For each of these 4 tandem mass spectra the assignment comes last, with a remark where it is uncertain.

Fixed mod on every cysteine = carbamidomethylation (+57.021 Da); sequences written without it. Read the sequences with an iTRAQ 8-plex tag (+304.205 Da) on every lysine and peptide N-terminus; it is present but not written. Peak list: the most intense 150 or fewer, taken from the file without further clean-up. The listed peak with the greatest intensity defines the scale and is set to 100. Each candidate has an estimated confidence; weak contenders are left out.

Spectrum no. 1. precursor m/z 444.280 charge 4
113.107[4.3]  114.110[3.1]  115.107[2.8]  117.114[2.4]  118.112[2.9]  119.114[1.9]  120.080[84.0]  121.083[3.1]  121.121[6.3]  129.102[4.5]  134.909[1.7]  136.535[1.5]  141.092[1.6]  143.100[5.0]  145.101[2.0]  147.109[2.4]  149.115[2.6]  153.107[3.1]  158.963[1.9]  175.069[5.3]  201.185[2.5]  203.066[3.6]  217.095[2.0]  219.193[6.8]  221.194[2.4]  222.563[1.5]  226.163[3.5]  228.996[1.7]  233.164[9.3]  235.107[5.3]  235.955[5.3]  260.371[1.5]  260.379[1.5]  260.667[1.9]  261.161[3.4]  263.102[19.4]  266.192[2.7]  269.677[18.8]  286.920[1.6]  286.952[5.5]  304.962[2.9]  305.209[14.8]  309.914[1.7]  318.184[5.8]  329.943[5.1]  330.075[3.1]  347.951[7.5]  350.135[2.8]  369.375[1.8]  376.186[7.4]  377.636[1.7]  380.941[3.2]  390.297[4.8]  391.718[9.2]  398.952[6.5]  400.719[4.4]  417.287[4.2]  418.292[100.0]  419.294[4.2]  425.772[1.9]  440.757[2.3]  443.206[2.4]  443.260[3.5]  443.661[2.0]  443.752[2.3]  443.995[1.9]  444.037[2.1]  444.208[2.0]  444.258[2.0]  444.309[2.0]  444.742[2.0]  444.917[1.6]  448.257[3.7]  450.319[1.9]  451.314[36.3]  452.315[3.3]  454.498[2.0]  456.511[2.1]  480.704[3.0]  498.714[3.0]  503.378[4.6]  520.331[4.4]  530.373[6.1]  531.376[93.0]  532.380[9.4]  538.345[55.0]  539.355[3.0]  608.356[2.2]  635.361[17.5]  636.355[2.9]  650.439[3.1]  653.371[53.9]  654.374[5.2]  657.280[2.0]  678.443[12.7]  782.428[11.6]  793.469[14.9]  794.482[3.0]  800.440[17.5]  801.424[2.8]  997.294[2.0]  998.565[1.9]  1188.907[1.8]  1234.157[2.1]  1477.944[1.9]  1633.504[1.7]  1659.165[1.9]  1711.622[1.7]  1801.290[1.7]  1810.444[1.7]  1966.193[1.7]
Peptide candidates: no reliable match

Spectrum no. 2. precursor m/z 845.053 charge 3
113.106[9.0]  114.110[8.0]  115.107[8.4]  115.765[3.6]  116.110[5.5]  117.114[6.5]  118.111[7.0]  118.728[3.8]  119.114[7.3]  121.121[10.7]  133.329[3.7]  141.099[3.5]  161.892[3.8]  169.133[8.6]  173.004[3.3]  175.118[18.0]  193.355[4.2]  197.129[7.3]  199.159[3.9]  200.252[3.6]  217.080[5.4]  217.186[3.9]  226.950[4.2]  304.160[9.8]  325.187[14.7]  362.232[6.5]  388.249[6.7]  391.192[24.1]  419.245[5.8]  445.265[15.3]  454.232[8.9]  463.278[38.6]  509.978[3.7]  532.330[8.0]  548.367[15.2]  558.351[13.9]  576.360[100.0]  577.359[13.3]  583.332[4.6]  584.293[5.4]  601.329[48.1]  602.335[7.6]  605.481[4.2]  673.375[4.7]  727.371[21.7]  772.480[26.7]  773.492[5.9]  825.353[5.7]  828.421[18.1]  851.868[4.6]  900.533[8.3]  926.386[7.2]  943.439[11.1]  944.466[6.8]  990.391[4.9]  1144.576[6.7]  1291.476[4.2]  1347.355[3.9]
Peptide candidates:
- GTIPVQEDNSM(+15.99)DTGS(+79.97)PLSER | near certain
Marked peaks:
tag reporter 113.106
tag reporter 114.110
tag reporter 115.107
tag reporter 116.110
tag reporter 117.114
tag reporter 118.111
tag reporter 119.114
tag reporter 121.121
internal PV-CO 169.133
y(1) 175.118
internal PV 197.129
internal DT 217.080
y(2) 304.160
internal PVQ 325.187
b(1) 362.232
y(3) 391.192
b(2)-H2O 445.265
internal PVQE 454.232
b(2) 463.278
a(3) 548.367
b(3)-H2O 558.351
b(3) 576.360
b(3) isotope 577.359
y(5)-NH3 584.293
y(5) 601.329
y(5) isotope 602.335
y(7)-H3PO4 727.371
b(5) 772.480
b(5) isotope 773.492
y(7) 825.353
y(8)-H3PO4 828.421
b(6) 900.533
y(8) 926.386
y(9)-H3PO4 943.439

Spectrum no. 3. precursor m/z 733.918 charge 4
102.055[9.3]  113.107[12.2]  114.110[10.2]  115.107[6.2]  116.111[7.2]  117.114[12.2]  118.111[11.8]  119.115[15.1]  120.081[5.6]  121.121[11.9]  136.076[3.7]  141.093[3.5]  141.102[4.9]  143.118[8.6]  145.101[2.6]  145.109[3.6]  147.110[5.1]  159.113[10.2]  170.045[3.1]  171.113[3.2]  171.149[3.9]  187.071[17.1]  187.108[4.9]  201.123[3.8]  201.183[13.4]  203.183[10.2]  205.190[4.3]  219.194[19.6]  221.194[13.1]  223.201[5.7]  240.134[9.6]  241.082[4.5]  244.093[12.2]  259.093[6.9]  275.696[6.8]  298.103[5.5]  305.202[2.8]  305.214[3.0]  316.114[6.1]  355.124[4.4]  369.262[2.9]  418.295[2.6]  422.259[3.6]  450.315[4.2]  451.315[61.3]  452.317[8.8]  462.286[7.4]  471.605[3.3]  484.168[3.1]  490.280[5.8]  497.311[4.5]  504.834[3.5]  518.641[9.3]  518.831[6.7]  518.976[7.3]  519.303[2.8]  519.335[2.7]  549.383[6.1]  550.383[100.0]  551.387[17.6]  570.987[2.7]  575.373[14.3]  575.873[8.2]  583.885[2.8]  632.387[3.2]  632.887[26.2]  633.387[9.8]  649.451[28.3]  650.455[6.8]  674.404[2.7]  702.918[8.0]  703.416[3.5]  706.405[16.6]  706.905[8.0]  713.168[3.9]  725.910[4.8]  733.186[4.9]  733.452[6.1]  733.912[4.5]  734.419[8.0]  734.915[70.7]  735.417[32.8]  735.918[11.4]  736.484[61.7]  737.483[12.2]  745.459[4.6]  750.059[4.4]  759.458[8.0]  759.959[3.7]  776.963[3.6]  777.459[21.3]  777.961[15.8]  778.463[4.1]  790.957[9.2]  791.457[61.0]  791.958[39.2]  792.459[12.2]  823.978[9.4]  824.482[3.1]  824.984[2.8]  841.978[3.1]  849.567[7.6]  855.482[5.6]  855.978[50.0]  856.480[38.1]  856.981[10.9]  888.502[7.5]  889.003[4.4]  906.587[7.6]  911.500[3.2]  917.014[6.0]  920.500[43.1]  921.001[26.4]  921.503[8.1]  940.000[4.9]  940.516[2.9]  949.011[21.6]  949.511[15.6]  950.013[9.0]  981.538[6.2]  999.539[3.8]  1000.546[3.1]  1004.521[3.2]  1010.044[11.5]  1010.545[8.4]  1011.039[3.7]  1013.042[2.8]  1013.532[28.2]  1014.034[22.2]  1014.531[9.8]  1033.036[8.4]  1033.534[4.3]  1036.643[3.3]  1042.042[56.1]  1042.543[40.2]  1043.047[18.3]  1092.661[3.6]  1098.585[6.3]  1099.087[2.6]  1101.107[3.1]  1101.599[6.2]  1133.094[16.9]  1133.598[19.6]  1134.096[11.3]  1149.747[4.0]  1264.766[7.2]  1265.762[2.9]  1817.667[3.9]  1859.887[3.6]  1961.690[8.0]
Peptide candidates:
- KGELLDM(+15.99)GIEEGEGLSVVK selected as M+1 | near certain
Marked peaks:
immonium E 102.055
tag reporter 113.107
tag reporter 114.110
tag reporter 115.107
tag reporter 116.111
tag reporter 117.114
tag reporter 118.111
tag reporter 119.115
tag reporter 121.121
internal GI-CO 143.118
internal SV-CO 159.113
internal GI 171.113
internal GE 187.071
internal SV 187.108
internal LS 201.123
internal EE-H2O 241.082
internal GEG 244.093
internal EE 259.093
y(2) 2+ 275.696
internal EEG-H2O 298.103
tag ion 305.214
internal EEG 316.114
b(1) 2+ 369.262
y(1) 451.315
y(1) isotope 452.317
b(3) 2+ 462.286
b(4) 2+ 518.831
b(4) 2+ isotope 519.335
y(2) 550.383
y(2) isotope 551.387
b(5) 2+ 575.373
b(5) 2+ isotope 575.873
b(6) 2+ 632.887
b(6) 2+ isotope 633.387
y(3) 649.451
y(3) isotope 650.455
b(7) 2+ 706.405
b(7) 2+ isotope 706.905
b(8)-H2O 2+ 725.910
y(4) 736.484
y(4) isotope 737.483
b(9) 2+ 791.457
b(9) 2+ isotope 791.958
b(9) 2+ 2nd isotope 792.459
y(5) 849.567
b(10) 2+ 855.978
b(10) 2+ isotope 856.480
b(10) 2+ 2nd isotope 856.981
y(6) 906.587
b(11)-H2O 2+ 911.500
b(11) 2+ 920.500
b(11) 2+ isotope 921.001
b(11) 2+ 2nd isotope 921.503
b(12)-H2O 2+ 940.000
b(12)-H2O 2+ isotope 940.516
b(12) 2+ 949.011
b(12) 2+ isotope 949.511
b(12) 2+ 2nd isotope 950.013
b(13)-H2O 2+ 1004.521
b(13) 2+ 1013.532
b(13) 2+ isotope 1014.034
b(13) 2+ 2nd isotope 1014.531
b(14)-H2O 2+ 1033.036
b(14)-H2O 2+ isotope 1033.534
b(14) 2+ 1042.042
b(14) 2+ isotope 1042.543
b(14) 2+ 2nd isotope 1043.047
y(8) 1092.661
b(15) 2+ 1098.585
b(15) 2+ isotope 1099.087
b(16)-H2O 2+ 1133.094
b(16)-H2O 2+ isotope 1133.598
b(16)-H2O 2+ 2nd isotope 1134.096
b(5) 1149.747
b(6) 1264.766
b(6) isotope 1265.762

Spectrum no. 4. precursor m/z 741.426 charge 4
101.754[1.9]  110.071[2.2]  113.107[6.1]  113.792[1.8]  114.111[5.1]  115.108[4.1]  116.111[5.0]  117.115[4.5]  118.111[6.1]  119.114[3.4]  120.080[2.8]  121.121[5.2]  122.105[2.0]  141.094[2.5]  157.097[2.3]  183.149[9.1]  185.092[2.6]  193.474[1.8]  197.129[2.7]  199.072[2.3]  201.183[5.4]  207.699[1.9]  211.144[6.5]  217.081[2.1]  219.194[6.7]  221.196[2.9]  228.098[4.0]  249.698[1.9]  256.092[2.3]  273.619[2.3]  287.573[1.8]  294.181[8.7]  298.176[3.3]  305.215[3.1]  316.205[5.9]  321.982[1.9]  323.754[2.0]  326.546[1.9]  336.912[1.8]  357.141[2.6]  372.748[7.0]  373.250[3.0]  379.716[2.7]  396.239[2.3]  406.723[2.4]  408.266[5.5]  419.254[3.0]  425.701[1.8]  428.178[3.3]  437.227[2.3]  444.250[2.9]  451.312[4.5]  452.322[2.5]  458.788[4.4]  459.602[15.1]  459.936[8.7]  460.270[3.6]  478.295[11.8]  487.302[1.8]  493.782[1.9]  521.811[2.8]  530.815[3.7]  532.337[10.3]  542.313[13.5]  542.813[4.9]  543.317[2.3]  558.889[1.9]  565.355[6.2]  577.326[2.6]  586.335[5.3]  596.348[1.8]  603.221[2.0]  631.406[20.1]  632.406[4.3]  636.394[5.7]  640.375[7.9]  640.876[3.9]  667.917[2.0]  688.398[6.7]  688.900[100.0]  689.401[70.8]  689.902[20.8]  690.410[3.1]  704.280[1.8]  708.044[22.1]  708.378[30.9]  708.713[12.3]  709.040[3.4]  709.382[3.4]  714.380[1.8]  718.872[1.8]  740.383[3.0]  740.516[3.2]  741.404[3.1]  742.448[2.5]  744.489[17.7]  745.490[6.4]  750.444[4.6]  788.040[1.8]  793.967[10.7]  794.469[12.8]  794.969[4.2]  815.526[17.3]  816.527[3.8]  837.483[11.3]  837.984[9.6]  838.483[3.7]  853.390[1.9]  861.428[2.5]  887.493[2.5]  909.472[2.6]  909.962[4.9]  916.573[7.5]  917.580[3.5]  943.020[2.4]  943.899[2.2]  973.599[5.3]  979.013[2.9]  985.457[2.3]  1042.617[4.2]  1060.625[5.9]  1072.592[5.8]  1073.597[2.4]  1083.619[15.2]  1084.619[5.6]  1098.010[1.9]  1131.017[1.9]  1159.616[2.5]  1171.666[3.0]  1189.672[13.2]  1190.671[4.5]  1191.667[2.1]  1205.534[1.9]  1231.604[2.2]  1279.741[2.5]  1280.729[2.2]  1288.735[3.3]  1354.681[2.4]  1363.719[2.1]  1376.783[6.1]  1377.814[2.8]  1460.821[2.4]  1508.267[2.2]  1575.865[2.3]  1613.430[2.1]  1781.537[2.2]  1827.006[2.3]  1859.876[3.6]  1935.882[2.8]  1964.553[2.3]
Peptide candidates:
- NIVIATGSEVSPLPPVPVHNAGGK selected as M+1 | near certain
Marked peaks:
immonium H 110.071
tag reporter 113.107
tag reporter 114.111
tag reporter 115.108
tag reporter 116.111
tag reporter 117.115
tag reporter 118.111
tag reporter 119.114
tag reporter 121.121
internal SP-CO 157.097
internal PL-CO 183.149
internal SP 185.092
internal PV 197.129
internal SE-H2O 199.072
internal PL 211.144
internal SE 217.081
internal PPV 294.181
internal SPL 298.176
tag ion 305.215
b(1) 419.254
y(6) 2+ 444.250
y(1) 451.312
y(1) isotope 452.322
y(11) 3+ 459.602
y(11) 3+ isotope 459.936
y(11) 3+ 2nd isotope 460.270
y(7) 2+ 493.782
b(2) 532.337
y(8) 2+ 542.313
y(8) 2+ isotope 542.813
y(8) 2+ 2nd isotope 543.317
y(3) 565.355
b(3) 631.406
b(3) isotope 632.406
y(4) 636.394
y(10) 2+ 640.375
y(10) 2+ isotope 640.876
y(11) 2+ 688.900
y(11) 2+ isotope 689.401
y(11) 2+ 2nd isotope 689.902
y(11) 2+ 3rd isotope 690.410
b(4) 744.489
b(4) isotope 745.490
y(5) 750.444
y(13) 2+ 793.967
y(13) 2+ isotope 794.469
y(13) 2+ 2nd isotope 794.969
b(5) 815.526
b(5) isotope 816.527
y(14) 2+ 837.483
y(14) 2+ isotope 837.984
y(14) 2+ 2nd isotope 838.483
y(6) 887.493
b(6) 916.573
b(6) isotope 917.580
y(16)-NH3 2+ 943.020
b(7) 973.599
b(8)-H2O 1042.617
b(8) 1060.625
y(8) 1083.619
y(8) isotope 1084.619
b(9)-H2O 1171.666
b(9) 1189.672
b(9) isotope 1190.671
b(9) 2nd isotope 1191.667
y(10) 1279.741
y(10) isotope 1280.729
b(10) 1288.735
y(11) 1376.783

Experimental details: Sample species: Phaeodactylum tricornutum. Measured on LTQ Orbitrap Velos.